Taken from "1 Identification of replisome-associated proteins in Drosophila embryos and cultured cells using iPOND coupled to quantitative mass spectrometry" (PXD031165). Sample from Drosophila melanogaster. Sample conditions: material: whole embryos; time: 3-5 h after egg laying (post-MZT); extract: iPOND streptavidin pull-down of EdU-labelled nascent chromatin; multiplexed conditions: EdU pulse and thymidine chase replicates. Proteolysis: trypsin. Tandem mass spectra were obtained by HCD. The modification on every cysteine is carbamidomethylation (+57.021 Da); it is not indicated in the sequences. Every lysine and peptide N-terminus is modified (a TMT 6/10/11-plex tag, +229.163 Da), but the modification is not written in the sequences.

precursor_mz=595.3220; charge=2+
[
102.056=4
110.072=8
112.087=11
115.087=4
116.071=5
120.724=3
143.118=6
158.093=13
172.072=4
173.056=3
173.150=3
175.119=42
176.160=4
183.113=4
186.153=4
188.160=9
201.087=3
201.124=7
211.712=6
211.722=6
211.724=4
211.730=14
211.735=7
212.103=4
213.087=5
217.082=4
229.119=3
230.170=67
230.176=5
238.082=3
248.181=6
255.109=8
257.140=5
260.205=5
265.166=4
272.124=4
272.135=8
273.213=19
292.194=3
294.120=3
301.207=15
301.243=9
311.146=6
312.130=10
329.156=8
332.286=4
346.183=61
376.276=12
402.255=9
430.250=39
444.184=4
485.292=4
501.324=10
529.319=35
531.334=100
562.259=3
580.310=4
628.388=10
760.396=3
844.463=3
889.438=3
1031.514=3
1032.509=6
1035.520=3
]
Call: AEVVTDGNR
Confidence: 99%
Formula: C46[13C]4H85N14[15N]O18 | Theoretical neutral mass: 1188.6302 Da | Precursor mass error: -0.6 ppm | Intensity explained: 56% | Bonds covered: 6 of 8 | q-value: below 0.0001 | Organism: Drosophila melanogaster | Stretches of unproven order: T5-D6, G7-N8
Annotation: 102.056 E immonium | 112.087 R-NH3 immonium | 158.093 y1-NH3 | 172.072 internal GN | 173.056 internal DG | 175.119 y1 | 183.113 internal VT-H2O | 201.124 internal VT | 217.082 internal TD | 229.119 internal EV | 230.170 intact tag | 272.135 y2-NH3 | 273.213 a1 | 301.207 b1 | 329.156 y3-NH3 | 346.183 y3 | 402.255 a2 | 430.250 b2 | 444.184 y4-NH3 | 501.324 a3 | 529.319 b3 | 562.259 y5 | 628.388 b4 | 760.396 y7 | 844.463 b6 | 889.438 y8